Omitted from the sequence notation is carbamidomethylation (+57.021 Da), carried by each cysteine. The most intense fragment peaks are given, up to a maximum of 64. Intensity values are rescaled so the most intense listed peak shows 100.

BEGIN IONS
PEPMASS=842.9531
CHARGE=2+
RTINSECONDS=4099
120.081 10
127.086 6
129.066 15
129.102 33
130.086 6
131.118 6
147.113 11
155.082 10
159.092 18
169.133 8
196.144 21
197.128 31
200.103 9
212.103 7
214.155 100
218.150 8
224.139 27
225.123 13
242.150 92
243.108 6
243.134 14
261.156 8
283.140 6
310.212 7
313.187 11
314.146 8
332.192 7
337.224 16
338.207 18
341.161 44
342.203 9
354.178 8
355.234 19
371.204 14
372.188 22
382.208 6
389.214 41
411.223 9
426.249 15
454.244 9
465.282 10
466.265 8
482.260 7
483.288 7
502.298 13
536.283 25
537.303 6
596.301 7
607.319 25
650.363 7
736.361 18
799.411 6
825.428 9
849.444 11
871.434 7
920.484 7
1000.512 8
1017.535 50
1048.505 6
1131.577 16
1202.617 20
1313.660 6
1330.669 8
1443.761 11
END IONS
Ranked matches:
1. QIIQANPALEAFGNAK 0.99
Theoretical neutral mass: 1683.8944 Da
Precursor neutral mass: 1683.892 Da
Assigned peaks: a2 (214.16), b2 (242.15), y10 (1017.54), y4 (389.21), y1-H2O (129.10), b2-H2O (224.14), y6 (607.32), y5 (536.28), y4-NH3 (372.19), y12 (1202.62), b3 (355.23), b3-NH3 (338.21), y7 (736.36), b3-H2O (337.22), y11 (1131.58), y4-H2O (371.20), int(LE) (243.13), b2-NH3 (225.12), y1 (147.11), int(IQA) (313.19), y8 (849.44), y14 (1443.76), immonium F (120.08), b4-H2O (465.28), int(QA) (200.10), int(PALE) (411.22), b4-NH3 (466.27), y13 (1330.67), y10-NH3 (1000.51), int(ANPA) (354.18), int(QAN) (314.15), y2 (218.15), int(PALEA) (482.26), y9 (920.48), y3 (332.19), int(NP) (212.10), b6-H2O (650.36), b4 (483.29), y1-NH3 (130.09), b5-NH3 (537.30), int(ANP) (283.14), int(GNA) (243.11)

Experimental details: The sample was sourced from Homo sapiens. Sample details: clinical group: histologically normal; time: adult; material: heart; extract: basic reversed-phase peptide fractionation; method: basic reversed-phase fractionation, LTQ Orbitrap Elite; fraction: 20. These are HCD spectra.